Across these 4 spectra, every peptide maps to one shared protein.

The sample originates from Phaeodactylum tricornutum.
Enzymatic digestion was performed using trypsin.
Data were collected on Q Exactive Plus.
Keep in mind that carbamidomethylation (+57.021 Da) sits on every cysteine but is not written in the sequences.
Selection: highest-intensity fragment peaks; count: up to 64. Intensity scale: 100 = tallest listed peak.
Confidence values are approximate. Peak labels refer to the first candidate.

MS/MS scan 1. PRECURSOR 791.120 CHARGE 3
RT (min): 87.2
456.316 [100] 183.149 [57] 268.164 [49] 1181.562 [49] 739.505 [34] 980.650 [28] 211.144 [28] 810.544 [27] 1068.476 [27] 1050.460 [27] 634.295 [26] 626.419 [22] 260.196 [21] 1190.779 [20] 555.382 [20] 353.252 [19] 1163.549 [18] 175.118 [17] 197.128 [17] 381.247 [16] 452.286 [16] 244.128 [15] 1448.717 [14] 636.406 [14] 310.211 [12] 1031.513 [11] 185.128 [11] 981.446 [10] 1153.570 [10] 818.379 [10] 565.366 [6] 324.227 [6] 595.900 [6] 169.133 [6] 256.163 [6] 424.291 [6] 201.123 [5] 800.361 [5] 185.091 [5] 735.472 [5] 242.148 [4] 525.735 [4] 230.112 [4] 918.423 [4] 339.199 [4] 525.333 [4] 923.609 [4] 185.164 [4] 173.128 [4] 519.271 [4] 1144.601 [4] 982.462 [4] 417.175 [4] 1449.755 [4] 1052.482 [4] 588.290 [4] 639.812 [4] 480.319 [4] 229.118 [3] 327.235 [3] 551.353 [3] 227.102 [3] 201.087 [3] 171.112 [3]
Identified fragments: 260.196 = y_2 +LK | 456.316 = y_4 +PV | 555.382 = y_5 +V | 626.419 = y_6 +A | 739.505 = y_7 +L | 810.544 = y_8 +A | 980.650 = y_10 +GI | 1190.779 = y_12 +PL | 595.900 = y_12++ | 519.271 = b_4 | 634.295 = b_5 +D | 818.379 = b_7 +PS | 981.446 = b_8 +Y | 1068.476 = b_9 +S | 1181.562 = b_10 +I | 639.812 = b_11++ +P | 1448.717 = b_13 +LG | 800.361 = b_7-H2O | 1050.460 = b_9-H2O | 525.735 = b_9-H2O++ | 1163.549 = b_10-H2O | 1153.570 = a_10 | 169.133 = internal VP-CO | 171.112 = internal LG | 173.128 = internal SI-CO | 183.149 = internal IP-CO | 185.091 = internal PS | 185.128 = internal IA | 197.128 = internal VP | 201.123 = internal SI | 211.144 = internal IP | 242.148 = internal GIA | 256.163 = internal ALA | 268.164 = internal PLG | 310.211 = internal PVL | 324.227 = internal IPL | 381.247 = internal IPLG | 452.286 = internal PLGIA | 565.366 = internal PLGIAL
Possible sequences:
1) KGFWDPSYSIPLGIALAVPVLK | 0.99

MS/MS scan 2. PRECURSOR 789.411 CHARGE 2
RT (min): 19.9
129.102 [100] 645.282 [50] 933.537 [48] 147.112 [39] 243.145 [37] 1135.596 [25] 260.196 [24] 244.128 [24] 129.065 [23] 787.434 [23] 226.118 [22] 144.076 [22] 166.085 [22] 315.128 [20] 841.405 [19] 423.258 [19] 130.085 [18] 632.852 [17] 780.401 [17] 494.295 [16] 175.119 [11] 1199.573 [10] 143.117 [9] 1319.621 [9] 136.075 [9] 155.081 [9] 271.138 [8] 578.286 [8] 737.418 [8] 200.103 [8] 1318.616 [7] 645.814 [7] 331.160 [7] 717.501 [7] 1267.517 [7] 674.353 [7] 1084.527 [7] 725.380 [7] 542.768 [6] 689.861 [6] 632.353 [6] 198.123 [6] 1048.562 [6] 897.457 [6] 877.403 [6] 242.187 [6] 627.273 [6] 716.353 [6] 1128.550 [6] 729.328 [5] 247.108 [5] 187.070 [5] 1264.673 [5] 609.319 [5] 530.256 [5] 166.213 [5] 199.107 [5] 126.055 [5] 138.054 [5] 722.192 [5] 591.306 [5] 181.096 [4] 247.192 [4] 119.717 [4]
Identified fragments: 147.112 = y_1 +K | 260.196 = y_2 +L | 423.258 = y_3 +Y | 494.295 = y_4 +A | 609.319 = y_5 +D | 737.418 = y_6 +K | 933.537 = y_8 +PV | 1048.562 = y_9 +D | 1135.596 = y_10 +S | 632.353 = y_11++ +K | 689.861 = y_12++ +D | 725.380 = y_13++ +A | 129.065 = b_2 +GA | 200.103 = b_3 +A | 315.128 = b_4 +D | 530.256 = b_6 +KS | 645.282 = b_7 +D | 841.405 = b_9 +PV | 1084.527 = b_11 +KD | 542.768 = b_11++ | 578.286 = b_12++ +A | 1318.616 = b_13 +Y | 716.353 = b_14++ +L | 129.102 = y_1-H2O | 130.085 = y_1-NH3 | 242.187 = y_2-H2O | 591.306 = y_5-H2O | 627.273 = b_7-H2O | 780.401 = prec-H2O++ | 187.070 = internal AD | 244.128 = internal DK | 331.160 = internal DKS | 674.353 = internal PVKDAY | 136.075 = immonium Y | 1319.621 = b_13 isotope
Possible sequences:
1) GAADKSDPVKDAYLK | 0.99

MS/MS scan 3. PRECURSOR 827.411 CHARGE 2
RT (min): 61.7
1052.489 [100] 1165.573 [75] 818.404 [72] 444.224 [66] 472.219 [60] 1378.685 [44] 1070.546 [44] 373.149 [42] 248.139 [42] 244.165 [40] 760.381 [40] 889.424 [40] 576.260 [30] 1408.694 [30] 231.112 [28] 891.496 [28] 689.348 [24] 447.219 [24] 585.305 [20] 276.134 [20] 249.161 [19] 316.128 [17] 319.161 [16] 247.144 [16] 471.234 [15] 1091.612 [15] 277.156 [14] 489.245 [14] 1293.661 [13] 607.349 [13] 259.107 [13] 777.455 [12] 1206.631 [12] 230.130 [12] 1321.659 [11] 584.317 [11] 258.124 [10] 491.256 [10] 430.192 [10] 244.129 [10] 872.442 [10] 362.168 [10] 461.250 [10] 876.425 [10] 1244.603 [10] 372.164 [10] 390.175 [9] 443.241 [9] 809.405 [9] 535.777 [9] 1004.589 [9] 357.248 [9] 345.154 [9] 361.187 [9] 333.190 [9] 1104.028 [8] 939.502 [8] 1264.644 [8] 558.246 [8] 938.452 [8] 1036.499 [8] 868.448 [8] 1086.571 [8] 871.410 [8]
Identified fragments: 319.161 = y_3 +DGK | 447.219 = y_4 +Q | 576.260 = y_5 +E | 689.348 = y_6 +L | 760.381 = y_7 +A | 889.424 = y_8 +E | 1052.489 = y_9 +Y | 1165.573 = y_10 +I | 1264.644 = y_11 +V | 1321.659 = y_12 +G | 1378.685 = y_13 +G | 276.134 = b_2 +QF | 390.175 = b_4 +GG | 489.245 = b_5 +V | 430.192 = y_4-NH3 | 558.246 = y_5-H2O | 871.410 = y_8-H2O | 258.124 = b_2-H2O | 259.107 = b_2-NH3 | 316.128 = b_3-NH3 | 372.164 = b_4-H2O | 373.149 = b_4-NH3 | 471.234 = b_5-H2O | 472.219 = b_5-NH3 | 584.317 = b_6-H2O | 585.305 = b_6-NH3 | 876.425 = b_8-H2O | 248.139 = a_2 | 461.250 = a_5 | 818.404 = prec-H2O++ | 249.161 = internal IY-CO | 277.156 = internal IY | 361.187 = internal FGGV
Possible sequences:
1) QFGGVIYEALEQDGK | 0.99

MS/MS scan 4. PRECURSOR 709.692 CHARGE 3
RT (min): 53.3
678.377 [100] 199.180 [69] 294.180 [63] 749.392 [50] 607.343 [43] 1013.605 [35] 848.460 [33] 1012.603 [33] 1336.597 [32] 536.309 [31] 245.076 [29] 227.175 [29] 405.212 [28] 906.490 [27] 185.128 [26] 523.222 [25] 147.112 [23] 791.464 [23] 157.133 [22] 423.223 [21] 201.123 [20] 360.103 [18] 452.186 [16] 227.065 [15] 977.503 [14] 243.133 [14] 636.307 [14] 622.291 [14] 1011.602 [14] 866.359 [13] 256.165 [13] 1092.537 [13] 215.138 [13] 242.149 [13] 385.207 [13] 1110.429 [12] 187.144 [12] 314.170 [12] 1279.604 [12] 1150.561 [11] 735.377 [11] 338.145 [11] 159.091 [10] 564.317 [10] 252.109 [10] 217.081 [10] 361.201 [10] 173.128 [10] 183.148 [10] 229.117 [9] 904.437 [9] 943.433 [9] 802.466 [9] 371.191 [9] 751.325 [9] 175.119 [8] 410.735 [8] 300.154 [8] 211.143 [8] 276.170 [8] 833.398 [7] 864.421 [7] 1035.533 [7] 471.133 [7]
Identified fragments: 147.112 = y_1 +K | 294.180 = y_2 +F | 423.223 = y_3 +E | 536.309 = y_4 +L | 607.343 = y_5 +A | 678.377 = y_6 +A | 791.464 = y_7 +I | 906.490 = y_8 +D | 1035.533 = y_9 +E | 1150.561 = y_10 +D | 1279.604 = y_11 +E | 227.175 = b_2 +IL | 564.317 = b_5 +AEH | 749.392 = b_7 +NA | 848.460 = b_8 +V | 977.503 = b_9 +E | 1092.537 = b_10 +D | 1336.597 = b_12 +ED | 276.170 = y_2-H2O | 405.212 = y_3-H2O | 199.180 = a_2 | 157.133 = internal LA-CO | 185.128 = internal LA | 201.123 = internal VE-CO | 215.138 = internal LE-CO | 217.081 = internal ED-CO | 227.065 = internal ED-H2O | 229.117 = internal VE | 243.133 = internal LE | 245.076 = internal ED | 252.109 = internal HN | 256.165 = internal IAA | 300.154 = internal AVE | 314.170 = internal LAE | 338.145 = internal AEH | 360.103 = internal DED | 371.191 = internal DIAA | 385.207 = internal AALE | 452.186 = internal AEHN
Possible sequences:
1) ILAEHNAVEDEDIAALEFK | 0.99

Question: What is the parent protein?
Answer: ATP synthase subunit b (PHATR_43841, B5Y4I1).

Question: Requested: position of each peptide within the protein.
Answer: KGFWDPSYSIPLGIALAVPVLK (130-151), QFGGVIYEALEQDGK (177-191), ILAEHNAVEDEDIAALEFK (193-211), GAADKSDPVKDAYLK (309-323).

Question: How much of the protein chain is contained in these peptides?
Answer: In residues: 71 of 373, or 19%.